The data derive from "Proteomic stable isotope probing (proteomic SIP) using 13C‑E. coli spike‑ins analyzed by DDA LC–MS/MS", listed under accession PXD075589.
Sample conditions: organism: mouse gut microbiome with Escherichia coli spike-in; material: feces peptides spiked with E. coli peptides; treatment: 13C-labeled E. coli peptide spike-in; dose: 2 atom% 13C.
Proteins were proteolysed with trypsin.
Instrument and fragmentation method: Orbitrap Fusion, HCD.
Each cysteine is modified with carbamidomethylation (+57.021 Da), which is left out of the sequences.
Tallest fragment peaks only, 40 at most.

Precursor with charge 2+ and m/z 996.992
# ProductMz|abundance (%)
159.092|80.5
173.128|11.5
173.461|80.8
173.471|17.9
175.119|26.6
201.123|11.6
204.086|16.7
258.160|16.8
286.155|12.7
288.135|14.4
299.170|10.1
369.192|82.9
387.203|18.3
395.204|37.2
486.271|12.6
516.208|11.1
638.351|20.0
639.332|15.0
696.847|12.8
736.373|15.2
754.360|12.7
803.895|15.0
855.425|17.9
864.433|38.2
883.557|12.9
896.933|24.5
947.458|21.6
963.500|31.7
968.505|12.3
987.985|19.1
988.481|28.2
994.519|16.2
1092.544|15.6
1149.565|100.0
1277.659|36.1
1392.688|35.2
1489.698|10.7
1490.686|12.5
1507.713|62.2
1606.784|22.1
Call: VTWVDDKGEVQNNIGYR
Confidence: 0.99
Could also be: nothing close
Formula: C87H133N25O29 | Calculated mass: 1991.9701 Da | Explained intensity: 81% | Cleavages seen: 13 of 16 | Residues the ladder does not order: N12-I14, G15-Y16
What each peak is: y1 175.119, y3 395.204, y6 736.373, y7 864.433, y8 963.500, y9 1092.544, y10 1149.565, y11 1277.659, y11++ 639.332, y12 1392.688, y12++ 696.847, y13 1507.713, y13++ 754.360, y14 1606.784, y14++ 803.895, y15++ 896.933, y16++ 947.458, b2 201.123, b3 387.203, b4 486.271, y13-H2O 1489.698, y13-NH3 1490.686, b3-H2O 369.192, a2 173.128, precursor-H2O++ 987.985, precursor-NH3++ 988.481, WV-CO internal 258.160, WV internal 286.155, TW internal 288.135, WVDD internal 516.208, imm. W 159.092